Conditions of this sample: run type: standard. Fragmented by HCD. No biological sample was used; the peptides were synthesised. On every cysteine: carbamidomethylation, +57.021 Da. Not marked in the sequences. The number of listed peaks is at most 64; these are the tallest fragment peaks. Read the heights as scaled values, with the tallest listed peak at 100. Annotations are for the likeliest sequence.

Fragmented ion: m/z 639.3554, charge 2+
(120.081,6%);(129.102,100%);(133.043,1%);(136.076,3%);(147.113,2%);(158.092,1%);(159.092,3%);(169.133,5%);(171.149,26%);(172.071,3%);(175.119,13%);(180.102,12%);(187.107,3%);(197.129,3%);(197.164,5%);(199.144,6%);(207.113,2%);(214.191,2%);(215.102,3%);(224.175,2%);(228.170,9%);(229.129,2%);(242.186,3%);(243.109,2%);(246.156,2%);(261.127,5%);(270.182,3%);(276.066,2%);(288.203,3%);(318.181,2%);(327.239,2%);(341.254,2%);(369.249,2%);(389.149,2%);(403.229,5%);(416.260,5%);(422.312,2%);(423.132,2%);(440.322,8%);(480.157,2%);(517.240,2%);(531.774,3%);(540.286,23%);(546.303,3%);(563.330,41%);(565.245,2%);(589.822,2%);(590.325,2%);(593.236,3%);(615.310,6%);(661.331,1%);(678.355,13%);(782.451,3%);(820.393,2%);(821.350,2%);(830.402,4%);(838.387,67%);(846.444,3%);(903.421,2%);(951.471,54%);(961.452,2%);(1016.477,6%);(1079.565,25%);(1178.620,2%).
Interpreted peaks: {"175.119": "y1", "246.156": "y2", "416.260": "y4", "563.330": "y5", "678.355": "y6", "838.387": "y7", "951.471": "y8", "1079.565": "y9", "540.286": "y9 2+", "589.822": "y10 2+", "199.144": "b2", "327.239": "b3", "440.322": "b4", "158.092": "y1-NH3", "229.129": "y2-NH3", "546.303": "y5-NH3", "661.331": "y6-NH3", "531.774": "y9-NH3 2+", "422.312": "b4-H2O", "171.149": "a2", "214.191": "internal-KI-CO", "228.170": "internal-VK", "242.186": "internal-KI", "276.066": "internal-CD", "318.181": "internal-FGL", "341.254": "internal-VKI", "389.149": "internal-ICD", "423.132": "internal-CDF", "480.157": "internal-CDFG", "517.240": "internal-KICD", "120.081": "Imm-F", "133.043": "Imm-C(cam)", "590.325": "y10 2+ 13C"}
Proposed peptide: VVKICDFGLAR (prob. 99%)
Elemental formula: C57H96N16O15S
Calculated monoisotopic mass: 1276.6962 Da
Precursor error: +0.1 ppm
Intensity explained: 63%
Measured neutral mass: 1276.696 Da
Residues the ladder does not order: G8-L9